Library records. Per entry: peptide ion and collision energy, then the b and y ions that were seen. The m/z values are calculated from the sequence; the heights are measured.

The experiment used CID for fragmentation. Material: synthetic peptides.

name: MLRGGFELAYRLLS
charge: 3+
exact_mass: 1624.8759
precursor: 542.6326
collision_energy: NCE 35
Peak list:
760.924|100.0 <b(13)++> / 704.382|93.2 <b(12)++> / 488.258|58.8 <b(9)++> /
488.319|58.8 <y(4)+> / 651.382|35.1 <y(5)+> / 452.739|29.0 <b(8)++> /
722.420|17.2 <y(6)+> / 791.387|8.7 <b(7)+> / 647.840|7.2 <b(11)++> /
396.197|6.3 <b(7)++> / 569.789|5.4 <b(10)++> / 418.255|5.2 <y(7)++> /
515.276|4.3 <b(5)+> / 904.471|3.4 <b(8)+> / 361.713|3.1 <y(6)++> /
835.504|2.8 <y(7)+> / 219.134|1.8 <y(2)+> / 691.383|1.5 <y(12)++> /
332.218|1.3 <y(3)+> / 975.508|1.2 <b(9)+> / 662.344|1.1 <b(6)+> /
326.195|0.9 <y(5)++> / 482.777|0.9 <y(8)++> / 401.233|0.8 <b(3)+> /
747.925|0.8 <y(13)++> / 458.254|0.5 <b(4)+> / 331.676|0.4 <b(6)++> /
201.120|0.4 <b(3)++> / 245.132|0.3 <b(2)+> / 613.332|0.2 <y(11)++> /
584.822|0.2 <y(10)++> / 964.546|0.2 <y(8)+> / 258.142|0.1 <b(5)++> /
1111.615|0.1 <y(9)+>

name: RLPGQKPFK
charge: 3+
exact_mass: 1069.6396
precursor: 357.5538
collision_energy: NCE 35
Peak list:
391.234|100.0 <y(3)+> / 270.192|89.6 <b(2)+> / 552.325|73.3 <b(5)+> /
462.774|58.2 <b(8)++> / 424.267|45.1 <b(4)+> / 519.329|22.7 <y(4)+> /
147.113|21.9 <y(1)+> / 680.420|17.0 <b(6)+> / 294.181|13.2 <y(2)+> /
401.235|12.7 <y(7)++> / 389.240|12.4 <b(7)++> / 184.126|5.7 <b(3)++> /
260.168|4.4 <y(4)++> / 276.666|4.2 <b(5)++> / 212.637|3.3 <b(4)++> /
324.197|3.3 <y(5)++> / 196.121|3.2 <y(3)++> / 457.777|3.0 <y(8)++> /
704.409|3.0 <y(6)+> / 367.245|2.7 <b(3)+> / 647.388|2.6 <y(5)+> /
801.462|1.8 <y(7)+> / 352.708|0.4 <y(6)++>

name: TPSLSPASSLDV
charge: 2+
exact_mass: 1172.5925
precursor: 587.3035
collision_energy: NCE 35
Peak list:
941.494|100.0 <b(10)+> / 1056.521|76.2 <b(11)+> / 486.256|55.9 <b(5)+> /
688.351|44.7 <y(7)+> / 520.261|34.9 <y(5)+> / 741.378|34.2 <b(8)+> /
654.346|31.5 <b(7)+> / 233.113|31.1 <y(2)+> / 828.410|21.3 <b(9)+> /
433.229|18.6 <y(4)+> / 775.383|11.5 <y(8)+> / 399.224|9.9 <b(4)+> /
346.197|7.7 <y(3)+> / 888.467|5.9 <y(9)+> / 199.108|2.9 <b(2)+> /
286.140|2.2 <b(3)+> / 975.499|2.0 <y(10)+> / 583.309|1.4 <b(6)+> /
1072.552|0.5 <y(11)+>

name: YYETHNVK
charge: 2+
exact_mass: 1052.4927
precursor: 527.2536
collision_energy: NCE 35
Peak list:
727.373|100.0 <y(6)+> / 598.331|38.8 <y(5)+> / 445.722|24.4 <y(7)++> /
327.134|22.8 <b(2)+> / 497.283|18.1 <y(4)+> / 907.394|14.3 <b(7)+> /
890.437|13.9 <y(7)+> / 456.177|10.1 <b(3)+> / 360.224|10.0 <y(3)+> /
694.283|7.6 <b(5)+> / 808.326|6.5 <b(6)+> / 557.224|4.3 <b(4)+> /
246.181|3.4 <y(2)+> / 364.190|1.7 <y(6)++> / 404.667|0.6 <b(6)++> /
249.145|0.2 <y(4)++>

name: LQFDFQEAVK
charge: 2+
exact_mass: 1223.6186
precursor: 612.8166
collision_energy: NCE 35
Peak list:
983.483|100.0 <y(8)+> / 242.150|24.6 <b(2)+> / 836.415|15.8 <y(7)+> /
556.275|10.6 <y(9)++> / 1078.520|8.4 <b(9)+> / 721.388|6.0 <y(6)+> /
389.218|5.1 <b(3)+> / 574.320|4.2 <y(5)+> / 504.245|3.8 <b(4)+> /
446.261|3.3 <y(4)+> / 979.452|2.1 <b(8)+> / 651.314|2.0 <b(5)+> /
779.372|1.9 <b(6)+> / 492.245|1.6 <y(8)++> / 246.181|1.6 <y(2)+> /
908.415|1.5 <b(7)+> / 317.218|1.4 <y(3)+> / 1111.542|0.6 <y(9)+> /
361.198|0.5 <y(6)++> / 418.711|0.2 <y(7)++>

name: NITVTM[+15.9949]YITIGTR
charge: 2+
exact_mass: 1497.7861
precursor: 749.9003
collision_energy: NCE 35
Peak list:
547.320|100.0 <y(5)+> / 1071.550|98.0 <y(9)+> / 1271.666|89.1 <y(11)+> /
333.188|75.3 <y(3)+> / 636.337|74.4 <y(11)++> / 952.481|58.2 <b(8)+> /
1166.613|41.4 <b(10)+> / 446.272|37.4 <y(4)+> / 1170.619|33.3 <y(10)+> /
823.467|33.2 <y(7)+> / 660.404|30.5 <y(6)+> / 1053.529|28.8 <b(9)+> /
970.503|26.0 <y(8)+> / 676.333|20.5 <b(6)+> / 839.397|15.4 <b(7)+> /
1223.634|13.8 <b(11)+> / 692.879|13.7 <y(12)++> / 536.279|13.1 <y(9)++> /
276.167|11.7 <y(2)+> / 529.298|10.7 <b(5)+> / 1324.682|10.0 <b(12)+> /
228.134|7.9 <b(2)+> / 329.182|7.1 <b(3)+> / 428.250|6.9 <b(4)+> /
412.237|2.6 <y(7)++> / 1384.750|0.5 <y(12)+>

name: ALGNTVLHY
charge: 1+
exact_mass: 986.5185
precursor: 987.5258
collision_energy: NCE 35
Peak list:
806.452|100.0 <b(8)+> / 803.405|17.7 <y(7)+> / 432.224|16.9 <y(3)+> /
319.140|12.1 <y(2)+> / 531.293|5.4 <y(4)+> / 632.340|4.5 <y(5)+> /
556.309|4.4 <b(6)+> / 669.393|3.8 <b(7)+> / 746.383|3.4 <y(6)+> /
916.489|2.2 <y(8)+> / 457.241|1.1 <b(5)+> / 356.193|0.6 <b(4)+>

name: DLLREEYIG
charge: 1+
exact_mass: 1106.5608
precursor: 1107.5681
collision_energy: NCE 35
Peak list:
992.541|100.0 <y(8)+> / 756.389|17.1 <b(6)+> / 1032.536|16.9 <b(8)+> /
919.452|11.0 <b(7)+> / 879.457|5.0 <y(7)+> / 498.303|4.3 <b(4)+> /
627.346|4.0 <b(5)+> / 766.373|2.9 <y(6)+> / 610.272|2.1 <y(5)+> /
481.229|0.9 <y(4)+> / 342.202|0.5 <b(3)+> / 352.187|0.1 <y(3)+>

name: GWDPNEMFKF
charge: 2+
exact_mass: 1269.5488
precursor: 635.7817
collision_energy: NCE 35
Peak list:
553.242|100.0 <b(9)++> / 607.271|91.7 <y(9)++> / 1027.455|42.9 <y(8)+> /
912.428|41.8 <y(7)+> / 977.382|31.3 <b(8)+> / 294.181|24.7 <y(2)+> /
359.135|19.2 <b(3)+> / 572.290|17.4 <y(4)+> / 1105.477|17.2 <b(9)+> /
244.108|16.4 <b(2)+> / 570.231|16.2 <b(5)+> / 514.231|15.9 <y(8)++> /
699.273|11.3 <b(6)+> / 830.314|10.1 <b(7)+> / 441.250|9.7 <y(3)+> /
456.188|5.4 <b(4)+> / 456.718|5.4 <y(7)++> / 701.333|5.0 <y(5)+> /
408.191|4.7 <y(6)++> / 815.376|2.7 <y(6)+> / 351.170|1.3 <y(5)++>

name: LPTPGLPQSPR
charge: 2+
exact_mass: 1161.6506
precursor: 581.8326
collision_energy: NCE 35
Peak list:
851.473|100.0 <y(8)+> / 426.240|62.0 <y(8)++> / 476.764|47.4 <y(9)++> /
525.291|27.7 <y(10)++> / 952.521|24.4 <y(9)+> / 312.192|23.3 <b(3)+> /
584.315|12.3 <y(5)+> / 754.421|10.0 <y(7)+> / 697.399|8.6 <y(6)+> /
211.144|5.8 <b(2)+> / 466.266|3.9 <b(5)+> / 349.203|3.5 <y(6)++> /
487.262|2.9 <y(4)+> / 292.661|2.8 <y(5)++> / 359.204|2.8 <y(3)+> /
272.172|2.6 <y(2)+> / 804.461|2.2 <b(8)+> / 891.493|1.9 <b(9)+> /
676.403|1.0 <b(7)+> / 1049.574|1.0 <y(10)+> / 409.245|0.9 <b(4)+> /
988.546|0.9 <b(10)+> / 175.119|0.7 <y(1)+>

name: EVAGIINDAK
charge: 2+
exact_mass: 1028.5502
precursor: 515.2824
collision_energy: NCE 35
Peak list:
560.304|100.0 <y(5)+> / 447.220|23.1 <y(4)+> / 401.227|22.5 <y(8)++> /
801.446|18.8 <y(8)+> / 730.409|13.0 <y(7)+> / 470.261|10.4 <b(5)+> /
673.388|7.2 <y(6)+> / 229.118|4.7 <b(2)+> / 333.177|2.7 <y(3)+> /
218.150|2.1 <y(2)+> / 812.415|2.1 <b(8)+> / 583.345|1.9 <b(6)+> /
300.155|1.7 <b(3)+> / 450.761|1.3 <y(9)++> / 357.177|1.0 <b(4)+> /
337.198|0.8 <y(6)++> / 365.708|0.6 <y(7)++> / 883.452|0.6 <b(9)+> /
900.515|0.4 <y(9)+> / 147.113|0.4 <y(1)+> / 697.388|0.3 <b(7)+>

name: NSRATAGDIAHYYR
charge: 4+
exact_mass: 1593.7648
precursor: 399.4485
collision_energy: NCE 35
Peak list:
497.741|100.0 <y(8)++> / 533.259|35.0 <y(9)++> / 494.248|20.2 <y(13)+++> /
355.842|11.5 <y(9)+++> / 469.230|6.5 <y(7)++> / 332.163|6.0 <y(8)+++> /
387.180|6.0 <b(8)++> / 465.237|4.1 <y(12)+++> / 355.174|2.8 <y(5)++> /
265.638|1.8 <b(5)++> / 501.246|1.7 <y(3)+> / 530.268|1.5 <b(5)+> /
583.783|1.4 <y(10)++> / 319.656|1.1 <y(4)++> / 215.114|1.1 <b(4)++> /
365.516|1.1 <b(11)+++> / 429.220|1.1 <b(4)+> / 301.156|1.0 <b(6)++> /
175.119|1.0 <y(1)+> / 202.082|1.0 <b(2)+> / 213.440|0.9 <y(4)+++> /
479.241|0.8 <b(10)++> / 358.183|0.8 <b(3)+> / 274.813|0.7 <y(6)+++> /
638.305|0.7 <y(4)+> / 338.182|0.6 <y(2)+> / 619.302|0.6 <y(11)++> /
443.723|0.5 <b(9)++> / 601.305|0.4 <b(6)+> / 474.225|0.4 <b(13)+++> /
709.342|0.3 <y(5)+> / 329.667|0.3 <b(7)++> / 547.771|0.3 <b(11)++> /
419.871|0.2 <b(12)+++> / 629.302|0.2 <b(12)++> / 773.354|0.1 <b(8)+> /
237.119|0.1 <y(5)+++> / 697.352|0.1 <y(12)++> / 658.327|0.1 <b(7)+> /
822.426|0.1 <y(6)+> / 886.438|0.1 <b(9)+> / 937.453|0.1 <y(7)+> /
957.475|0.1 <b(10)+> / 994.474|0.1 <y(8)+>

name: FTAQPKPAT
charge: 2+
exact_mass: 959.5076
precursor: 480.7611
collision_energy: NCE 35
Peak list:
513.303|100.0 <y(5)+> / 448.219|50.0 <b(4)+> / 712.399|36.1 <y(7)+> /
421.232|26.6 <b(8)++> / 249.123|22.3 <b(2)+> / 841.457|16.1 <b(8)+> /
407.227|15.3 <y(8)++> / 288.155|11.1 <y(3)+> / 641.362|10.0 <y(6)+> /
673.367|8.4 <b(6)+> / 356.703|7.1 <y(7)++> / 416.250|6.7 <y(4)+> /
337.187|5.5 <b(6)++> / 320.160|3.3 <b(3)+> / 813.446|3.0 <y(8)+> /
385.713|2.9 <b(7)++> / 191.103|1.6 <y(2)+> / 257.155|1.3 <y(5)++> /
321.184|1.3 <y(6)++> / 545.272|1.3 <b(5)+> / 770.420|1.3 <b(7)+> /
208.629|0.1 <y(4)++>

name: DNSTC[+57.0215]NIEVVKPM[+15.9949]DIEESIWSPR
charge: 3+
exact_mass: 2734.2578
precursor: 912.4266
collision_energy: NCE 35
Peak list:
802.393|100.0 <y(13)++> / 965.983|63.0 <y(16)++> / 738.345|31.3 <y(12)++> /
1159.561|27.4 <y(19)++> / 901.461|22.3 <y(15)++> / 1079.546|18.7 <y(18)++> /
1132.494|18.2 <b(10)+> / 851.927|18.1 <y(14)++> / 1253.601|16.6 <y(21)++> /
1022.525|16.1 <y(17)++> / 805.315|15.6 <b(7)+> / 545.283|13.8 <y(4)+> /
874.442|13.5 <y(7)+> / 1116.568|10.9 <y(9)+> / 1210.085|10.3 <y(20)++> /
1003.484|10.3 <y(8)+> / 359.204|9.3 <y(3)+> / 658.367|7.3 <y(5)+> /
745.399|7.1 <y(6)+> / 1033.426|7.0 <b(9)+> / 1189.038|5.7 <b(20)++> /
866.898|5.4 <b(15)++> / 934.357|4.8 <b(8)+> / 1260.589|4.6 <b(11)+> /
692.230|4.2 <b(6)+> / 995.940|3.9 <b(17)++> / 1039.456|3.8 <b(18)++> /
1475.683|3.3 <y(12)+> / 810.356|3.0 <b(14)++> / 616.301|2.9 <y(10)++> /
272.172|2.9 <y(2)+> / 679.324|2.6 <b(12)++> / 931.419|2.4 <b(16)++> /
418.157|2.4 <b(4)+> / 1281.080|2.4 <b(22)++> / 578.188|2.3 <b(5)+> /
1310.623|2.1 <y(22)++> / 689.819|2.0 <y(11)++> / 630.798|1.8 <b(11)++> /
373.203|1.2 <y(6)++> / 317.109|1.1 <b(3)+> / 502.246|1.0 <y(8)++> /
1378.631|1.0 <y(11)+> / 437.725|0.7 <y(7)++> / 1619.704|0.6 <b(14)+> /
1801.915|0.3 <y(15)+> / 273.145|0.3 <y(4)++> / 1603.778|0.1 <y(13)+>